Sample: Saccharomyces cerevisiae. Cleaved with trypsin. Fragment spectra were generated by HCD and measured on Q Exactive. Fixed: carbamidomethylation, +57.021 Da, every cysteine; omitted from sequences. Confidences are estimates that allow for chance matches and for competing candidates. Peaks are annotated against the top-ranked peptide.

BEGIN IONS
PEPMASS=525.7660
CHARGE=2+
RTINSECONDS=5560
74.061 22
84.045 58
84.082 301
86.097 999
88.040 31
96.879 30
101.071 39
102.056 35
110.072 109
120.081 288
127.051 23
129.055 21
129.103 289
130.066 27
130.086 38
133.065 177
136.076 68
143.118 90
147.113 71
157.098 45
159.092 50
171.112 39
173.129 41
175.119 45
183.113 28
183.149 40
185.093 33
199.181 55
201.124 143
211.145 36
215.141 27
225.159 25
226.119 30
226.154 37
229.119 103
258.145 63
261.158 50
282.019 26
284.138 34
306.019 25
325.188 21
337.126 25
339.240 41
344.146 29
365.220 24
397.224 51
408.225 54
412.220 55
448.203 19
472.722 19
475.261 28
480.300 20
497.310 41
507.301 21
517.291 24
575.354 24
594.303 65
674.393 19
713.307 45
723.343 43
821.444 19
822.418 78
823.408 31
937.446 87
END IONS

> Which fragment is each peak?
147.113 [y1]; 261.158 [y2]; 408.225 [y3]; 594.303 [y4]; 723.343 [y5]; 822.418 [y6]; 937.446 [y7]; 229.119 [b2]; 129.103 [y1-H2O]; 130.086 [y1-NH3]; 201.124 [a2]; 344.146 [int. DVE]; 84.045 [E-H2O immonium]; 84.082 [K-NH3 immonium]; 86.097 [L/I immonium]; 88.040 [D immonium]; 102.056 [E immonium]; 120.081 [F immonium]; 159.092 [W immonium]

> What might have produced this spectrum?
IDVEWFNK
Match confidence: almost certain, 99%
Also possible: none

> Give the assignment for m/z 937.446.
m/z 937.446 is y7: the last 7 residues (DVEWFNK), charge 1+.

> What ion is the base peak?
It is L/I immonium at m/z 86.097: the immonium ion of leucine or isoleucine.

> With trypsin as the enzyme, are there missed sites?
None were missed.